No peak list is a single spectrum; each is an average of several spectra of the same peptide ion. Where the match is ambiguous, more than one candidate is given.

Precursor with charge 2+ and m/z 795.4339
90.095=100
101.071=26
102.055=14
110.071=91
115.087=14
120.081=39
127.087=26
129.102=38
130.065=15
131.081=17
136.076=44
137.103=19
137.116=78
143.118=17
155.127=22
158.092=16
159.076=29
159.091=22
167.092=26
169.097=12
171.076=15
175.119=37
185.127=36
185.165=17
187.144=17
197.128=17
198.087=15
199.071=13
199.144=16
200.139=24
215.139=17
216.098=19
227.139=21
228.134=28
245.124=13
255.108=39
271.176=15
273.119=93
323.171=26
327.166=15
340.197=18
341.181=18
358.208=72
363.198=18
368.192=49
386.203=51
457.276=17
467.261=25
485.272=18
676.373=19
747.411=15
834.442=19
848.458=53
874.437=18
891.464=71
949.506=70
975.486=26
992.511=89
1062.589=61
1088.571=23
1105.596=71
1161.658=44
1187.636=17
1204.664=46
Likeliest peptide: SAGGIVLTGSAAAK(+43.01)STR
Estimated probability: 99%
Molecular formula: C65H116N22O24
Calculated mass: 1588.8533 Da
Matched intensity: 49%
Bonds covered: 12 of 16
Protein: Co-chaperonin GroES (groES, P0A6F9)
Location: 21-37
Stretches of unproven order: S1-A2, A12-K14, S15-T16
Peak annotations: 175.12 [y1+], 363.20 [y3+], 676.37 [y6+], 747.41 [y7+], 834.44 [y8+], 891.46 [y9+], 992.51 [y10+], 1105.60 [y11+], 1204.66 [y12+], 159.08 [b2+], 216.10 [b3+], 273.12 [b4+], 386.20 [b5+], 485.27 [b6+], 158.09 [y1-NH3+], 874.44 [y9-NH3+], 975.49 [y10-NH3+], 1088.57 [y11-NH3+], 1187.64 [y12-NH3+], 198.09 [b3-H2O+], 255.11 [b4-H2O+], 368.19 [b5-H2O+], 467.26 [b6-H2O+], 131.08 [a2+], 245.12 [a4+], 358.21 [a5+], 457.28 [a6+], 187.14 [LT-CO internal], 197.13 [LT-H2O internal], 215.14 [LT internal], 228.13 [GGI internal]

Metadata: Organism(s): Escherichia coli. MS/MS fragmentation: HCD.